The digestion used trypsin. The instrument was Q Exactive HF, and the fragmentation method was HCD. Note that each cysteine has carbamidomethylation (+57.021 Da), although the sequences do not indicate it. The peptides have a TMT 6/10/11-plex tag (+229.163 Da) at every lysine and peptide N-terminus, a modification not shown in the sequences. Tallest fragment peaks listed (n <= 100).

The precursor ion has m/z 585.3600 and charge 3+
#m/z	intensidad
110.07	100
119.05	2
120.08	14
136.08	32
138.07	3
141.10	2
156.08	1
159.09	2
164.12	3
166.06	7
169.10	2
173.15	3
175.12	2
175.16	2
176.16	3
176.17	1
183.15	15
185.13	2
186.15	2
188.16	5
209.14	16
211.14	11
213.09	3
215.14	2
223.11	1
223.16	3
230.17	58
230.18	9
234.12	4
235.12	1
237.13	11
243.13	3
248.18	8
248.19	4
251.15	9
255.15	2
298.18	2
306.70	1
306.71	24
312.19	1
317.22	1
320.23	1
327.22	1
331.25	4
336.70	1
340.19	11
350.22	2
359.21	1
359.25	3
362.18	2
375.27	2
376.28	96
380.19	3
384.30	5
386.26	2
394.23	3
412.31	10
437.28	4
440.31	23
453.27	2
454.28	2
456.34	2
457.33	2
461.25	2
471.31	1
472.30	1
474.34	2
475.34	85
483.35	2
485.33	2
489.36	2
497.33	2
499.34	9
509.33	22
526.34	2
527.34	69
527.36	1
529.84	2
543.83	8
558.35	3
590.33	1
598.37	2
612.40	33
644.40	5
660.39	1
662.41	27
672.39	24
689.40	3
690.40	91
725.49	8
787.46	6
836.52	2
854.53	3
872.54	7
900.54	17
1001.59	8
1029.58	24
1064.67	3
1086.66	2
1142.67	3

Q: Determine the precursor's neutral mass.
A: Applying (m/z − 1.00728) × 3 yields 1753.058 Da.

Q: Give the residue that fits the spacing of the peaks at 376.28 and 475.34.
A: The gap amounts to 99.06; the matching residue is valine (V) at residue mass 99.07.

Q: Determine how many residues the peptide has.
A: A total of 11 residues.

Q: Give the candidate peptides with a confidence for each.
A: PLSYPLEIHVK, 0.99

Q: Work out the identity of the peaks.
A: {"376.28": "y1", "475.34": "y2", "612.40": "y3", "306.71": "y3(2+)", "725.49": "y4", "854.53": "y5", "1064.67": "y7", "327.22": "b1", "440.31": "b2", "527.34": "b3", "690.40": "b4", "787.46": "b5", "900.54": "b6", "1029.58": "b7", "1142.67": "b8", "359.25": "y1-NH3", "457.33": "y2-H2O", "836.52": "y5-H2O", "509.33": "b3-H2O", "672.39": "b4-H2O", "412.31": "a2", "499.34": "a3", "662.41": "a4", "872.54": "a6", "1001.59": "a7", "183.15": "internal PL-CO", "209.14": "internal HV-CO", "211.14": "internal PL", "215.14": "internal LE-CO", "223.16": "internal IH-CO", "237.13": "internal HV", "243.13": "internal LE", "251.15": "internal IH", "340.19": "internal PLE", "350.22": "internal IHV", "362.18": "internal EIH-H2O", "380.19": "internal EIH", "453.27": "internal PLEI", "590.33": "internal PLEIH", "689.40": "internal PLEIHV", "110.07": "imm(H)", "136.08": "imm(Y)", "230.17": "whole tag"}

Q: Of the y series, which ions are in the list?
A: y1, y2, y3, y4, y5 and y7.

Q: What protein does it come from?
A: Cadherin-17 (CDH17, Q12864), residues 319 to 329.